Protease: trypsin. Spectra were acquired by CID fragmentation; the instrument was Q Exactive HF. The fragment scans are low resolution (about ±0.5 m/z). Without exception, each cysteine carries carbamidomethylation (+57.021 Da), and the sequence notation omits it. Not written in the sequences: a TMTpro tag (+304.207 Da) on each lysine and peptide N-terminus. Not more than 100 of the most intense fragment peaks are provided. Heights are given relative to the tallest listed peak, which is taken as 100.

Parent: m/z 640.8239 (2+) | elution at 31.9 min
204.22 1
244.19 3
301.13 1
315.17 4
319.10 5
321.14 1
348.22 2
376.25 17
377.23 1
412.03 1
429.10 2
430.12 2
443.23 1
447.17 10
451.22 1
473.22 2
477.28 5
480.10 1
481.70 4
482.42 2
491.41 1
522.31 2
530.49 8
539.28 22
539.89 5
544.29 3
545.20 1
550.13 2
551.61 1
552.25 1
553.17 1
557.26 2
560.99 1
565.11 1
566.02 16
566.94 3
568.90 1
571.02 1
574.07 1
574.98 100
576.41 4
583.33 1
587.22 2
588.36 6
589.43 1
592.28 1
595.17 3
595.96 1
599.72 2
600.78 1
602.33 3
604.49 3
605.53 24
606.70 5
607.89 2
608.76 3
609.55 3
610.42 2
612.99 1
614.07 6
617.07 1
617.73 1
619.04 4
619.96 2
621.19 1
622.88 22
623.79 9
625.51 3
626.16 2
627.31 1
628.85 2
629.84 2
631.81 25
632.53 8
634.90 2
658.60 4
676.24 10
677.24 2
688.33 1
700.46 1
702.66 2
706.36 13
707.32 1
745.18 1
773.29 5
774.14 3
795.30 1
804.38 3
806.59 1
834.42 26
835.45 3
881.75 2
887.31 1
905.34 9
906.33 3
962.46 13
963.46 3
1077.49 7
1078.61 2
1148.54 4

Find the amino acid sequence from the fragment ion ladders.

The precursor ion at m/z 640.8239 carries charge 2+, so its neutral mass is 1279.633 Da.

In the y series, reading runs from the C-terminus and begins at water plus a proton (19.018):
y 319.10: +300.08 = perhaps H + Y, or N + W (order unknown)
y 447.17: +128.07 = Q
y 574.98: +127.81 = Q
y 676.24: +101.26 = T
y 804.38: +128.14 = perhaps Q, or A + G (order unknown)
y 905.34: +100.96 = T
Last y ion to MH+: 375.30 = A with the terminal +304.21

Starting from a proton (1.007), the b series reads from the N-terminus:
b1 376.25: +375.24 = A with the terminal +304.21
b2 477.28: +101.03 = T
b 706.36: +229.08 = perhaps D + N, or Q + T (order unknown)
b 834.42: +128.06 = Q
b 962.46: +128.04 = Q
b 1077.49: +115.03 = D
b 1148.54: +71.05 = A
From the final b ion to the whole peptide (MH+ minus water): 114.09 = N

These steps get as far as AT<gap 128.14>TQQDAN, leaving the gaps open.

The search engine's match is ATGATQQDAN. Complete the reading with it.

128.14 Da is GA, whose residues add up to 128.059.
Peptide mass: 1279.633 Da (calculated).

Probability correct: 99%
Peaks accounted for: 319.10 y3, 376.25 b1, 377.23 b1+i, 429.10 y4-18, 447.17 y4, 477.28 b2, 557.26 y5-18, 574.98 y5, 587.22 b4-18, 631.81 parent-18^2, 676.24 y6, 677.24 y6+i, 706.36 b5, 707.32 b5+i, 804.38 y8, 834.42 b6, 835.45 b6+i, 905.34 y9, 906.33 y9+i, 962.46 b7, 963.46 b7+i, 1077.49 b8, 1078.61 b8+i, 1148.54 b9